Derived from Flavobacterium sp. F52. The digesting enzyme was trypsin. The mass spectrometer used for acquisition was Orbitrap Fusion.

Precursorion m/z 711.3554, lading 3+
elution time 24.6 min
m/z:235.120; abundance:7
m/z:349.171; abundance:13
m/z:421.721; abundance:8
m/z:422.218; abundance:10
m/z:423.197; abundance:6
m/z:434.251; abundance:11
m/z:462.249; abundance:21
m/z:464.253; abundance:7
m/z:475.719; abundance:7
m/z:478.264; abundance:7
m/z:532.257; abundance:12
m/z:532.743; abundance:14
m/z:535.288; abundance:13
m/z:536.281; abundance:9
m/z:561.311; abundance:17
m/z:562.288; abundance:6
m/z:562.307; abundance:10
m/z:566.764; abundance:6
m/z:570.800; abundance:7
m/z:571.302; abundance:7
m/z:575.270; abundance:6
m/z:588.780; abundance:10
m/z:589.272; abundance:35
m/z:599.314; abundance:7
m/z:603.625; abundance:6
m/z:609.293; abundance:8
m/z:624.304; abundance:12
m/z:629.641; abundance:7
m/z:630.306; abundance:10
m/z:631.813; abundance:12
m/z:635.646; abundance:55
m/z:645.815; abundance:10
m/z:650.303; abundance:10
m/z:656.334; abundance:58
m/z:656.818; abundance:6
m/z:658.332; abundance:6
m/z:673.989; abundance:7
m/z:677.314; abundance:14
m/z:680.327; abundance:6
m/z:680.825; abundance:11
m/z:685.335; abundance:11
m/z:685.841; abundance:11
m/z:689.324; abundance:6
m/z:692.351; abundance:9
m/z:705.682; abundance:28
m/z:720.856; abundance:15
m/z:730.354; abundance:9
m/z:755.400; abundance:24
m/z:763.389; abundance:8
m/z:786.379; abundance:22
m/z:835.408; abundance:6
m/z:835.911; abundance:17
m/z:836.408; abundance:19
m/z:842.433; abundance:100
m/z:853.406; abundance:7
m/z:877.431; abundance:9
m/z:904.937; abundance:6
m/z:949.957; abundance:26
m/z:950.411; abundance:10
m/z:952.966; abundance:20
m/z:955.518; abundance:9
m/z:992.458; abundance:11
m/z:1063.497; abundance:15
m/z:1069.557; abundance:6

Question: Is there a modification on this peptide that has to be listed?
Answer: Reportable modification: yes; deamidation on N10.

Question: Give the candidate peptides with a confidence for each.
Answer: INPHVMAGGN(deam)ANISVGHIDSK, probability 0.98

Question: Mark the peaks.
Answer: internal PH (235.120), y3 (349.171), y8++ (421.721), internal GHID (423.197), a4 (434.251), b4 (462.249), y9++ (478.264), b11++ (532.257), y10++ (535.288), b5 (561.311), y11-NH3++ (562.288), y11++ (570.800), y11++ iso1 (571.302), b12++ (589.272), y5 (599.314), y19+++ (635.646), b13++ (645.815), y6 (656.334), y13++ (656.818), b14-H2O++ (680.327), b14-NH3++ (680.825), y14++ (685.335), y14++ iso1 (685.841), b14++ (689.324), b6 (692.351), precursor-NH3+++ (705.682), y15++ (720.856), b15-NH3++ (730.354), y7 (755.400), b7 (763.389), y16++ (786.379), b17++ (835.911), b17++ iso1 (836.408), y8 (842.433), b9 (877.431), b19++ (949.957), y19++ (952.966), y9 (955.518), b10 (992.458), b11 (1063.497), y10 (1069.557)